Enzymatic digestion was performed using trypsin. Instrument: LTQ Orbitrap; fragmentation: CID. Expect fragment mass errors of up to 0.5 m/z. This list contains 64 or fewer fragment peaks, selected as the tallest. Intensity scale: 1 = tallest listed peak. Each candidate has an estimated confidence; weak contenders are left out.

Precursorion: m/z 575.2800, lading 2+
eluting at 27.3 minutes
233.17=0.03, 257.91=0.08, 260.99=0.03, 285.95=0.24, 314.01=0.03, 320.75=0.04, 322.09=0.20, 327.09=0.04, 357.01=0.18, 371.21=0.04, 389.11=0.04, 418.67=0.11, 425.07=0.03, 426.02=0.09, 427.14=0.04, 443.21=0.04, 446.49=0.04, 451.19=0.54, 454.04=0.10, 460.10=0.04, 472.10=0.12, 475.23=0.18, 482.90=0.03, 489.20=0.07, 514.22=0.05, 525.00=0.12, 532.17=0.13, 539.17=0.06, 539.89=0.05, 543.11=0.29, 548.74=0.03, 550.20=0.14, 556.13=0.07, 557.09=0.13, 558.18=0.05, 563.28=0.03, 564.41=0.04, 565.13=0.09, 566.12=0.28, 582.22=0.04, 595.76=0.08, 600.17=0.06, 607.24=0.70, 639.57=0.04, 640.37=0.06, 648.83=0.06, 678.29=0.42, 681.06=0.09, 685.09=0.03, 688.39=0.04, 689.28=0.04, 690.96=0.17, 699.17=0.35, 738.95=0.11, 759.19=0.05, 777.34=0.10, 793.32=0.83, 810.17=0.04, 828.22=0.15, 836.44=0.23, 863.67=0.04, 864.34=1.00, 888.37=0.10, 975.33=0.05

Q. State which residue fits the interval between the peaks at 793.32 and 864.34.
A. The gap amounts to 71.02; the matching residue is alanine (A) at residue mass 71.04.

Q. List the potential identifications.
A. DGLADAGVEFR
Conf.: confident, 99%

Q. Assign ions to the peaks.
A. 864.34 is y8 | 793.32 is y7 | 607.24 is y5 | 451.19 is y3 | 678.29 is y6 | 699.17 is b8 | 543.11 is b6 | 566.12 is prec-H2O^2 | 285.95 is b3 | 322.09 is y2 | 357.01 is b4 | 828.22 is b9 | 550.20 is y4 | 532.17 is y4-H2O | 472.10 is b5 | 454.04 is b5-H2O | 257.91 is a3 | 489.20 is y9^2 | 600.17 is b7 | 975.33 is b10 | 582.22 is b7-H2O

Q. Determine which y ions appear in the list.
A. y2, y3, y4, y5, y6, y7, y8 and y9.